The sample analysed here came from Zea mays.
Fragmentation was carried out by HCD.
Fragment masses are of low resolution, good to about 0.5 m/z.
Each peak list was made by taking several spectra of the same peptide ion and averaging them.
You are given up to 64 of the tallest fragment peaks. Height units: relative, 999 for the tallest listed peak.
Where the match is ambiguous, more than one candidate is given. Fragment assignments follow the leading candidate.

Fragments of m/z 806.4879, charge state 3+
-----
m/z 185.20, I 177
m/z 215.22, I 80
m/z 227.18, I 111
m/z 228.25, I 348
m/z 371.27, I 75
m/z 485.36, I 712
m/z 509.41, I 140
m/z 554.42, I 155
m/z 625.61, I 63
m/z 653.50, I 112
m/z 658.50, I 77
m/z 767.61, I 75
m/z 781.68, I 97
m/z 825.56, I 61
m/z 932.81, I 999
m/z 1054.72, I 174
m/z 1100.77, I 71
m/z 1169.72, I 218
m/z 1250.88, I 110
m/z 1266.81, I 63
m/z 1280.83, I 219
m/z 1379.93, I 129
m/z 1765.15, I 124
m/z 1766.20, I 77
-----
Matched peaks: 371.27 y3-NH3; 485.36 y4; 554.42 b6; 625.61 a7; 653.50 b7; 825.56 y17-H2O²⁺; 932.81 y19²⁺; 1250.88 y12; 1765.15 y18; 1766.20 y18 iso1
Putative peptide: AAALNIVPTSTGAAKAVALVLPQLK
Probability correct: 60%
Runners-up: none